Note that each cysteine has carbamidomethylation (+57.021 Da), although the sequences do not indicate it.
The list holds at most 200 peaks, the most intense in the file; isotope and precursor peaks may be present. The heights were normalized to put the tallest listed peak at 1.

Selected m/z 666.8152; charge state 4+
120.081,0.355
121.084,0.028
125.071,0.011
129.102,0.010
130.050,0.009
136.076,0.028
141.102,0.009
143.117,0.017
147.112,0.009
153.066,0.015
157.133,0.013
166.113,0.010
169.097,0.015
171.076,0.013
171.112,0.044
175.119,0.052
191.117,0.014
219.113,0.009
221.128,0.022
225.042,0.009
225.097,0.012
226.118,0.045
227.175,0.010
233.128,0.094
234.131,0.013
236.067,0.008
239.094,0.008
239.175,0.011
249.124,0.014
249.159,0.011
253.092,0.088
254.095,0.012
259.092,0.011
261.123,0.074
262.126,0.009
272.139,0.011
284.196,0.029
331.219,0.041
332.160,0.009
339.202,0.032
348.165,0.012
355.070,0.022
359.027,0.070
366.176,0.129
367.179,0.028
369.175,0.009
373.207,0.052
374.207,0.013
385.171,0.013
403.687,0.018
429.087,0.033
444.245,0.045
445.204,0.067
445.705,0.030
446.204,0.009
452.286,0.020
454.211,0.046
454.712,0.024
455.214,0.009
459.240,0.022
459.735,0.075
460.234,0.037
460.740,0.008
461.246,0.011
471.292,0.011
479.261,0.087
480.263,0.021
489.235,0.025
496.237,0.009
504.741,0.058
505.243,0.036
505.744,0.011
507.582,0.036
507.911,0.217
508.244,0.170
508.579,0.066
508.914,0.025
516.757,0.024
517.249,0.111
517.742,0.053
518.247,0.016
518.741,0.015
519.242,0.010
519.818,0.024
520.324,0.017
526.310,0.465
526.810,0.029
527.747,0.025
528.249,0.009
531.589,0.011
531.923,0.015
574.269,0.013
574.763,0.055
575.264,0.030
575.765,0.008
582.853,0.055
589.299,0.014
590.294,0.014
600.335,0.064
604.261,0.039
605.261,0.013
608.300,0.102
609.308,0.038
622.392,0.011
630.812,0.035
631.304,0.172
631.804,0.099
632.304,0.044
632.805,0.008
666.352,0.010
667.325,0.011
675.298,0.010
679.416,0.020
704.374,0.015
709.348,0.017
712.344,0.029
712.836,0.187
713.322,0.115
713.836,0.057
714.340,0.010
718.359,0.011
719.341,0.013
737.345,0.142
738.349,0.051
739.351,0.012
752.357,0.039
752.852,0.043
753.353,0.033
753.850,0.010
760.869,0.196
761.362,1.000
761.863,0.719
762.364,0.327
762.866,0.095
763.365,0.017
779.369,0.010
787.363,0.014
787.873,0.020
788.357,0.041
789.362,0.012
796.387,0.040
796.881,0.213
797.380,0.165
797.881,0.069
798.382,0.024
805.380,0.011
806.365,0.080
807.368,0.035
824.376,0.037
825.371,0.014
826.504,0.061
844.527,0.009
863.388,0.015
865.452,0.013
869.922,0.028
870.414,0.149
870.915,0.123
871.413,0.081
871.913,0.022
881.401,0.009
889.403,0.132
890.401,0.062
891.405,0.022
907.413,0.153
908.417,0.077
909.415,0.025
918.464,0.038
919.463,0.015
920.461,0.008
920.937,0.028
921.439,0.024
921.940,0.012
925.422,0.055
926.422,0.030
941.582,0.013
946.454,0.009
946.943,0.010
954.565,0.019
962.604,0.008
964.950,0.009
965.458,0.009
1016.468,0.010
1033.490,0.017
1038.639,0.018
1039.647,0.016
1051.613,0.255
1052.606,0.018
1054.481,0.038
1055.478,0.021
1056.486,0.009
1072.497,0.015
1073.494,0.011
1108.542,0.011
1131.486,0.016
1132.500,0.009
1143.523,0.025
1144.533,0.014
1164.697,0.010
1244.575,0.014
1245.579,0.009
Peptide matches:
1. DHLLEESTFAPYIDDLSEEQ[Deamidated]RR [99%]
Modifications: deamidation on Q20 | Calculated mass: 2663.2351 Da | Matched intensity: 71% | Cleavages seen: 18 of 21 | Precursor neutral mass: 2663.232 Da | Residues whose order the peaks leave open: D1-H2, S17-E18, E19-Q20
Assigned peaks:
| m/z | ion |
|---|---|
| 120.08 | immonium F |
| 121.08 | immonium F M+1 |
| 136.08 | immonium Y |
| 141.10 | int. AP-CO |
| 166.11 | y2^2+ |
| 169.10 | int. AP |
| 175.12 | y1 |
| 191.12 | int. FA-CO |
| 219.11 | int. FA |
| 221.13 | int. TF-CO |
| 225.10 | a2 |
| 227.18 | int. LL |
| 233.13 | int. PY-CO |
| 234.13 | int. PY-CO M+1 |
| 249.12 | int. TF |
| 253.09 | b2 |
| 254.10 | b2 M+1 |
| 259.09 | int. EE |
| 261.12 | int. PY |
| 262.13 | int. PY M+1 |
| 331.22 | y2 |
| 332.16 | int. APY |
| 348.17 | b3-H2O |
| 366.18 | b3 |
| 367.18 | b3 M+1 |
| 369.18 | b6^2+ |
| 374.21 | int. PYI |
| 403.69 | b7-H2O^2+ |
| 454.21 | b8-H2O^2+ |
| 454.71 | b8-H2O^2+ M+1 |
| 455.21 | b8-H2O^2+ M+2 |
| 459.74 | y7^2+ |
| 460.23 | y7^2+ M+1 |
| 460.74 | y7^2+ M+2 |
| 461.25 | b4-H2O |
| 479.26 | b4 |
| 480.26 | b4 M+1 |
| 489.24 | int. PYID |
| 507.91 | y12^3+ |
| 508.24 | y12^3+ M+1 |
| 508.58 | y12^3+ M+2 |
| 508.91 | y12^3+ M+3 |
| 517.25 | y8^2+ |
| 527.75 | b9-H2O^2+ |
| 528.25 | b9-H2O^2+ M+1 |
| 531.59 | y13^3+ |
| 531.92 | y13^3+ M+1 |
| 574.76 | y9^2+ |
| 575.26 | y9^2+ M+1 |
| 575.77 | y9^2+ M+2 |
| 589.30 | y4 |
| 590.29 | b5-H2O |
| 604.26 | int. PYIDD |
| 605.26 | int. PYIDD M+1 |
| 608.30 | b5 |
| 609.31 | b5 M+1 |
| 631.30 | y10^2+ |
| 631.80 | y10^2+ M+1 |
| 632.30 | y10^2+ M+2 |
| 632.81 | y10^2+ M+3 |
| 709.35 | a6 |
| 712.84 | y11^2+ |
| 719.34 | b6-H2O |
| 737.35 | b6 |
| 738.35 | b6 M+1 |
| 739.35 | b6 M+2 |
| 752.36 | y12-H2O^2+ |
| 752.85 | y12-NH3^2+ |
| 753.35 | y12-NH3^2+ M+1 |
| 753.85 | y12-NH3^2+ M+2 |
| 761.36 | y12^2+ |
| 761.86 | y12^2+ M+1 |
| 762.36 | y12^2+ M+2 |
| 762.87 | y12^2+ M+3 |
| 787.36 | y6-H2O |
| 787.87 | y13-H2O^2+ |
| 788.36 | y6-NH3 |
| 789.36 | y6-NH3 M+1 |
| 796.39 | a7 |
| 796.88 | y13^2+ |
| 797.38 | y13^2+ M+1 |
| 797.88 | y13^2+ M+2 |
| 798.38 | y13^2+ M+3 |
| 805.38 | y6 |
| 806.37 | b7-H2O |
| 807.37 | b7-H2O M+1 |
| 824.38 | b7 |
| 870.41 | y14^2+ |
| 870.92 | y14^2+ M+1 |
| 871.41 | y14^2+ M+2 |
| 871.91 | y14^2+ M+3 |
| 907.41 | b8-H2O |
| 908.42 | b8-H2O M+1 |
| 909.42 | b8-H2O M+2 |
| 918.46 | y7 |
| 919.46 | y7 M+1 |
| 920.46 | y7 M+2 |
| 920.94 | y15^2+ |
| 921.44 | y15^2+ M+1 |
| 921.94 | y15^2+ M+2 |
| 925.42 | b8 |
| 926.42 | b8 M+1 |
| 964.95 | b17-H2O^2+ |
| 965.46 | b17-H2O^2+ M+1 |
| 1016.47 | y8-NH3 |
| 1033.49 | y8 |
| 1054.48 | b9-H2O |
| 1055.48 | b9-H2O M+1 |
| 1056.49 | b9-H2O M+2 |
| 1072.50 | b9 |
| 1073.49 | b9 M+1 |
| 1131.49 | y9-NH3 |
| 1143.52 | b10 |
| 1144.53 | b10 M+1 |
| 1244.58 | y10-NH3 |
| 1245.58 | y10-NH3 M+1 |

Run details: Sample organism: Homo sapiens. Proteolysis was carried out with trypsin. Fragmentation technique: HCD.